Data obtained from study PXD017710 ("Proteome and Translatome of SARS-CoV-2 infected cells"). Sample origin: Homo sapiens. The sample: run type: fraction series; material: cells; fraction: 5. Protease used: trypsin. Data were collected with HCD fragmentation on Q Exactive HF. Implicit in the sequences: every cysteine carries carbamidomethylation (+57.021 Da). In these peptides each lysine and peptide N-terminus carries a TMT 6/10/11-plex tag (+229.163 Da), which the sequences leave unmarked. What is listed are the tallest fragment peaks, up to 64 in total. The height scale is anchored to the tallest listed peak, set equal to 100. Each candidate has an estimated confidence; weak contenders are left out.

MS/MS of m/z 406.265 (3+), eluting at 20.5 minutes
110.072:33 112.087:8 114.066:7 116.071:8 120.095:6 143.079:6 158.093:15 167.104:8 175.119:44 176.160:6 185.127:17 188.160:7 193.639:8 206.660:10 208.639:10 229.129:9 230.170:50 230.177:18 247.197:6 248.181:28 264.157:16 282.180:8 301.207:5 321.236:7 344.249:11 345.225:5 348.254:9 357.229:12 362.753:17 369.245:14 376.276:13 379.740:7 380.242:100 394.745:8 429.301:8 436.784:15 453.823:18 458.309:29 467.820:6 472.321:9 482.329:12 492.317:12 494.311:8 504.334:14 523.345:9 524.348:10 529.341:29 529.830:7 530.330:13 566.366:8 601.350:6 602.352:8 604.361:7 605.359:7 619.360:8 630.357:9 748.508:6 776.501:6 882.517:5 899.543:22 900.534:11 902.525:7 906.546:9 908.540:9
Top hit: KGDIVAR - fair; else GKDLVAR - speculative
The evidence is split between these peptides.
Ions assigned for the first candidate:
mz,ion
175.12,y1
345.23,y3
458.31,y4
630.36,y6
380.24,b3++
436.78,b4++
158.09,y1-NH3
229.13,y2-NH3
112.09,imm R-NH3
230.17,intact tag